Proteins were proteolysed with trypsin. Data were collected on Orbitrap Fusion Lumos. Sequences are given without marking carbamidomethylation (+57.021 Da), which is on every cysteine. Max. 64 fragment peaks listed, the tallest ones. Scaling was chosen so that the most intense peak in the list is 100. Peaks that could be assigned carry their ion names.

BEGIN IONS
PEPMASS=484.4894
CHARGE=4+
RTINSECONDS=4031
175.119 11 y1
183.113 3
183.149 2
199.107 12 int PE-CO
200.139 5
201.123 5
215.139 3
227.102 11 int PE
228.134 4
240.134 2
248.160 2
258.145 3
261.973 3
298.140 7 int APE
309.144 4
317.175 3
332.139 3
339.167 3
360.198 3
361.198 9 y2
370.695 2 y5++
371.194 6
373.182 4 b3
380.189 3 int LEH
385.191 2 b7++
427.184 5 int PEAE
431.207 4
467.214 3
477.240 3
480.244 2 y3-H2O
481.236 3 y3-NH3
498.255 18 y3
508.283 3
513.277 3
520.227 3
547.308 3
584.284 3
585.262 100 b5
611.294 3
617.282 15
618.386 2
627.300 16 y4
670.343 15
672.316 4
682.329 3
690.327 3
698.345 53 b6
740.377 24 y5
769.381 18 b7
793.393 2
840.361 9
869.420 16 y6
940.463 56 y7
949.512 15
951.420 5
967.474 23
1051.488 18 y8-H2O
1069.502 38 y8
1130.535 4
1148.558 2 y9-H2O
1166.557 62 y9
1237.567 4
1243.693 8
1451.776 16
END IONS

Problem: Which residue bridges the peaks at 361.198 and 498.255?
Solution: The spacing of 137.057 matches histidine (H), whose residue mass is 137.059.

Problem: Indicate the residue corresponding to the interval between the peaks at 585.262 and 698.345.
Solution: Measured gap 113.083 versus residue mass 113.084: a match to leucine or isoleucine (L/I).

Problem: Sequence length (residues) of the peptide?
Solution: A total of 16 residues.

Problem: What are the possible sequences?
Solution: SERPDIAPEAELEHWR (99%)

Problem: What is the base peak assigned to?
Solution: m/z 585.262 corresponds to b5, i.e. the first 5 residues (SERPD), charge 1+.

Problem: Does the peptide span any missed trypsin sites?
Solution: Zero.

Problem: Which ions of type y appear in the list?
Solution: y1, y2, y3, y4, y5, y6, y7, y8 and y9.

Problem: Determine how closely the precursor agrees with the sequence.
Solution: m/z calculated: 484.4893. Resulting error: +0.1 ppm.